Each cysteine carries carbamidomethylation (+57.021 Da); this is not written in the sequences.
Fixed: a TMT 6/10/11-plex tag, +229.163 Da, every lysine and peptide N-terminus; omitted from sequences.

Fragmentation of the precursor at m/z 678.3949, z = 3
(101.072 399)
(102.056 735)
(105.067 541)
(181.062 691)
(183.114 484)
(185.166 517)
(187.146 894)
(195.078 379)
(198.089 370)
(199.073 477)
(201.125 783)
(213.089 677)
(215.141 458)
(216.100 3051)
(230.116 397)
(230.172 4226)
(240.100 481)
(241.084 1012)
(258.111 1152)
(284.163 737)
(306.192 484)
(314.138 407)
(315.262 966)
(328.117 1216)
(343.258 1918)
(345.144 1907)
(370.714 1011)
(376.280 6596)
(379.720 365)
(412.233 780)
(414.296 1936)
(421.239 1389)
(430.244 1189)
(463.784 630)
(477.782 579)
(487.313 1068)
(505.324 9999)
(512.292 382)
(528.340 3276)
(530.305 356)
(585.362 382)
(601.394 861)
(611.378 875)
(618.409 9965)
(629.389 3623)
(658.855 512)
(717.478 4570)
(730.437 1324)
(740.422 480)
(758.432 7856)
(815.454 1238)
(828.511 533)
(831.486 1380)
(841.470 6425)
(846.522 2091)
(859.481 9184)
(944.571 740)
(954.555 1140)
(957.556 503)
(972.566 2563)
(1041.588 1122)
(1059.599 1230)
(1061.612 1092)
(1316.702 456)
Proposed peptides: {"IANTETISQEVIEK": "99%"}
Formula: C83[13C]8H155N19[15N]2O30 | Calculated mass: 2032.1458 Da | Explained intensity: 86% | Bonds covered: 13 of 13 | Residues whose order the peaks leave open: none
Fragment matches: imm Q = 101.072 | imm E = 102.056 | internal-IS-H2O = 183.114 | internal-TI-CO = 187.146 | internal-NT-H2O = 198.089 | internal-IS = 201.125 | internal-TI = 215.141 | internal-NT = 216.100 | internal-QE-CO = 230.116 | whole tag = 230.172 | internal-QE-H2O = 240.100 | internal-QE = 258.111 | a1 = 315.262 | b1 = 343.258 | internal-NTE = 345.144 | y1 = 376.280 | b2 = 414.296 | y2-H2O = 487.313 | y2 = 505.324 | b3 = 528.340 | a4 = 601.394 | b4-H2O = 611.378 | y3 = 618.409 | b4 = 629.389 | y4 = 717.478 | a5 = 730.437 | b5-H2O = 740.422 | b5 = 758.432 | y5-H2O = 828.511 | a6 = 831.486 | b6-H2O = 841.470 | y5 = 846.522 | b6 = 859.481 | a7 = 944.571 | b7-H2O = 954.555 | y6-NH3 = 957.556 | b7 = 972.566 | b8-H2O = 1041.588 | b8 = 1059.599 | y7 = 1061.612 | b10 = 1316.702

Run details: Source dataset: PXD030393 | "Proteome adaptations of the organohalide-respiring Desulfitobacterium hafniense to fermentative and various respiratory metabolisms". The sample derives from Desulfitobacterium hafniense DCB-2. The sample: strain: DCB-2; material: cells; extract: OFF-Gel peptide fraction; fraction: 01. Digestion enzyme: trypsin. Mass spectrometer Orbitrap Fusion Lumos, fragmentation HCD.